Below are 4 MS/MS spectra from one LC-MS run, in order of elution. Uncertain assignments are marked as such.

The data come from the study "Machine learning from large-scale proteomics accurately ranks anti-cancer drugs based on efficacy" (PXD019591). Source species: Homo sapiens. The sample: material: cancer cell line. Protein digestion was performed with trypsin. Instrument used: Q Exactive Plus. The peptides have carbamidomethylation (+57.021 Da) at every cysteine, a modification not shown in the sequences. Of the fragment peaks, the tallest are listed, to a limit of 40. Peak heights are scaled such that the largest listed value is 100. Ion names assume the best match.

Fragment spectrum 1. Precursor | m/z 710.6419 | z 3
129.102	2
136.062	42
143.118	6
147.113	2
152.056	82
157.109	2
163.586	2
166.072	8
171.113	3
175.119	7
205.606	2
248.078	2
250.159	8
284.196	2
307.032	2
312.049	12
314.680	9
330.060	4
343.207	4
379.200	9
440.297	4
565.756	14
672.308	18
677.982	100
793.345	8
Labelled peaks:
175.119: y(1)
343.207: y(3)
250.159: y(4)²⁺
314.680: y(5)²⁺
379.200: y(6)²⁺
565.756: y(9)²⁺
440.297: b(4)
157.109: y(1)-H2O
677.982: parent-H3PO4³⁺
143.118: GL-CO internal
171.113: GL internal
284.196: GLL internal
Match: RGLLY(ph)DSDEEDEERPAR (0.55); or RGLLYDS(ph)DEEDEERPAR (0.35)
The fragments leave the site open.

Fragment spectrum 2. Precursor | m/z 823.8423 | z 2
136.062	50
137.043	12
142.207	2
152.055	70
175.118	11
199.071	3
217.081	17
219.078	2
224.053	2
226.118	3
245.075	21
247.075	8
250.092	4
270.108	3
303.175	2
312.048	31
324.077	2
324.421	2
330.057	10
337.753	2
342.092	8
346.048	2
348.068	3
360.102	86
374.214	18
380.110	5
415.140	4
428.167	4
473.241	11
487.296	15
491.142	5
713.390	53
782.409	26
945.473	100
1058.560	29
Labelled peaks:
175.118: y(1)
303.175: y(2)
374.214: y(3)
487.296: y(4)
713.390: y(6)
245.075: b(2)
360.102: b(3)
491.142: b(4)
782.409: y(7)-H3PO4
945.473: y(8)-H3PO4
473.241: y(8)-H3PO4²⁺
1058.560: y(9)-H3PO4
342.092: b(3)-H2O
217.081: a(2)
219.078: DM-CO internal
247.075: DM internal
Match: DEDMLYS(ph)PELAQR (0.99)

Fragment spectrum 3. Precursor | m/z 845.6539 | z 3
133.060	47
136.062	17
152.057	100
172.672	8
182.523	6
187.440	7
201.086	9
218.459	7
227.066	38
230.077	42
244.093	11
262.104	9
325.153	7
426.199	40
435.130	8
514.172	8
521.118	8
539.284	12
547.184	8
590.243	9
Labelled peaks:
133.060: y(1)
262.104: y(2)
590.243: y(6)
230.077: b(2)
244.093: y(2)-H2O
325.153: b(3)-H2O
426.199: b(4)-H2O
539.284: b(5)-H2O
201.086: AE internal
Match: DNLTLWTSDS(ph)AGEECDAAEGAEN (0.15); or DNLTLWTS(ph)DSAGEECDAAEGAEN (0.15); or DNLT(ph)LWTSDSAGEECDAAEGAEN (0.15); or DNLTLWT(ph)SDSAGEECDAAEGAEN (0.10); or something else (0.45)
The fragments leave the site open.

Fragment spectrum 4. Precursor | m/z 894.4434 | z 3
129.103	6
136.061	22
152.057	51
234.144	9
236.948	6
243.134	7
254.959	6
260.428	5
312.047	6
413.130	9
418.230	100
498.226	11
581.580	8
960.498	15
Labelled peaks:
234.144: y(2)
418.230: y(4)
960.498: y(10)
129.103: y(1)-H2O
498.226: b(5)-H3PO4
243.134: EL internal
Match: IS(ph)DAELEAELEKLSLSEGGLVPSSK (0.30); or ISDAELEAELEKLS(ph)LSEGGLVPSSK (0.25); or something else (0.45)
The fragments leave the site open.